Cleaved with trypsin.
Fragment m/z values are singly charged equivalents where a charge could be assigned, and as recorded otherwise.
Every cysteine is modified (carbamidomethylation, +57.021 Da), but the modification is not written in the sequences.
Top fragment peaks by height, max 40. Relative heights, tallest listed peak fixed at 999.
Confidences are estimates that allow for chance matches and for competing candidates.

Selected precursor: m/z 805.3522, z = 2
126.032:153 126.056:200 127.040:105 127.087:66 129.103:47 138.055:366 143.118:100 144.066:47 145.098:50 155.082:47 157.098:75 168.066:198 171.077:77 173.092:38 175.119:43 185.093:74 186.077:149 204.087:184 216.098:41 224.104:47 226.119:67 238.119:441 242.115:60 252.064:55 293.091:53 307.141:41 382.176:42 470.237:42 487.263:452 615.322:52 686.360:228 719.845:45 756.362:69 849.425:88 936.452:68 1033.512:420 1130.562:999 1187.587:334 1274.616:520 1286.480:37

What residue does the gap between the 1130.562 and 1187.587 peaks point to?
The peaks are 57.025 apart, matching glycine (G) with residue mass 57.021.

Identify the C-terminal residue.
Arginine, written R.

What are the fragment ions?
int GP-CO 127.087 | int GP 155.082 | int PS-CO 157.098 | y1 175.119 | int PS 185.093 | int SQ 216.098 | int PSG-H2O 224.104 | int QP 226.119 | b3-H3PO4 238.119 | int PSG 242.115 | b5-H3PO4 382.176 | y4-NH3 470.237 | y4 487.263 | y5 615.322 | y6 686.360 | prec-H3PO4++ 756.362 | y7 849.425 | y8 936.452 | y9 1033.512 | y10 1130.562 | y11 1187.587 | y12 1274.616

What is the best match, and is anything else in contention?
S[Phospho]APSGPPSYAQPSQR, 0.98

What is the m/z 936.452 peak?
The signal at m/z 936.452 is annotated y8: the last 8 residues (SYAQPSQR), charge 1+.

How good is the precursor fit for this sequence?
Computed m/z 805.3540, giving -2.2 ppm error.